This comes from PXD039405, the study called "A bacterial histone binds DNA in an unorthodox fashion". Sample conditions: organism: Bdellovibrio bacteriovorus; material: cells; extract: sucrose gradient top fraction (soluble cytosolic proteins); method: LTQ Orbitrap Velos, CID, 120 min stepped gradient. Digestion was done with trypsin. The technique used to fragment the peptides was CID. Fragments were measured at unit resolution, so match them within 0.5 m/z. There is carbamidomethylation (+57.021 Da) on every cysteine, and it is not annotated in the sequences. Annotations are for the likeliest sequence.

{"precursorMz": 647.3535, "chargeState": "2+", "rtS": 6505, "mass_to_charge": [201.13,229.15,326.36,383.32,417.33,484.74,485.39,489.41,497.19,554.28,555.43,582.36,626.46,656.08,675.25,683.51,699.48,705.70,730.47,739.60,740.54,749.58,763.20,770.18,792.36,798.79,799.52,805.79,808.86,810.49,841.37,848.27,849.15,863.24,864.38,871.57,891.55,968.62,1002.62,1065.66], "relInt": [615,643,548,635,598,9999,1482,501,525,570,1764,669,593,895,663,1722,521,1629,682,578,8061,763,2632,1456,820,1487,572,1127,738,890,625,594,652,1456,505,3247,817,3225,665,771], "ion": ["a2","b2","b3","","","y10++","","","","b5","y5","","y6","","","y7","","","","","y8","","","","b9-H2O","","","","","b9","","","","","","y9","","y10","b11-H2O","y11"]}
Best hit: DIPPMGGAAPLVR, probability 99%
Mods: none | Bonds covered: 8 of 12 | Precursor neutral mass: 1292.692 Da | Stretches of unproven order: D1-I2, P10-R13